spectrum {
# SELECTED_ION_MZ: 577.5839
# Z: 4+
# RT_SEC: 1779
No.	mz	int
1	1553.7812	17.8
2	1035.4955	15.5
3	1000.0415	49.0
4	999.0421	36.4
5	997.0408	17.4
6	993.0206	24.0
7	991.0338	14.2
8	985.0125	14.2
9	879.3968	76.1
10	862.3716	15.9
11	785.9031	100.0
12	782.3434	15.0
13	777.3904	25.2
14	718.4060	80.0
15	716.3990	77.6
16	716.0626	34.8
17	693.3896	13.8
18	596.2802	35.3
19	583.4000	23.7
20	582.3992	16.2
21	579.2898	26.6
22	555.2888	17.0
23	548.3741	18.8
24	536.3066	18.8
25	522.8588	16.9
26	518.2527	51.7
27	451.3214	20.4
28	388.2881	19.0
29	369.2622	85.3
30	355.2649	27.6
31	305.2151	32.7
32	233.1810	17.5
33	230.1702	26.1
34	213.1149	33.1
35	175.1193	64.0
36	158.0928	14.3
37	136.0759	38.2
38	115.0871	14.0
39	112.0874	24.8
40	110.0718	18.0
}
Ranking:
1. [TMTpro]-K[TMTpro]PPLLDRPGEGSYNR: high
Modifications: a TMTpro tag on the N-terminus and a TMTpro tag on K1; Chemical formula: C90[13C]14H169N25[15N]4O29; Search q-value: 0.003; Source protein: Periphilin-1 (PPHLN1, Q8NEY8); Location: 37-51; Organism: Homo sapiens; Neutral mass: 2306.306 Da; Order not fixed by the main ion series: P2-L4, L5-D6, G9-E10, G11-N14
Marked peaks: 112.0874 is R-NH3 immonium; 136.0759 is Y immonium; 158.0928 is y1-NH3+; 175.1193 is y1+; 305.2151 is cleaved tag; 369.2622 is b1++; 518.2527 is y9++; 522.8588 is b4++; 536.3066 is internal PPLLD; 596.2802 is y5+; 777.3904 is y14-NH3++; 782.3434 is y7+; 785.9031 is y14++; 862.3716 is y8-NH3+; 879.3968 is y8+; 1035.4955 is y9+; 1553.7812 is y14-NH3+

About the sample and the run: Source organism: Homo sapiens. The digestion used trypsin. MS instrument: Q Exactive HF | fragmentation: HCD.